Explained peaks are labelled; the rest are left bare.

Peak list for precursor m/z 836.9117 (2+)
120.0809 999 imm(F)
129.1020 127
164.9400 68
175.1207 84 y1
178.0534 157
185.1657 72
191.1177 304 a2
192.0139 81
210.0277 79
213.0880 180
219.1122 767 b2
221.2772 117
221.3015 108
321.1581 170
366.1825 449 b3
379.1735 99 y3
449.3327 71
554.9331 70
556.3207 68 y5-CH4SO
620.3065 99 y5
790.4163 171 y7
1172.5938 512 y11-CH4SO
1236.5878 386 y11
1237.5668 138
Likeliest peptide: AFFAPDYAGIIQGM[+15.9949]R, high
Chemical formula: C77H113N19O21S
Calculated mass: 1671.8079 Da
Intensity explained: 73%
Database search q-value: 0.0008
Precursor neutral mass: 1671.809 Da

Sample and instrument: Proteins were cut into peptides with trypsin. The instrument used was Orbitrap Fusion. Multiply charged fragments may be listed at their singly charged m/z, since the data were charge-deconvoluted.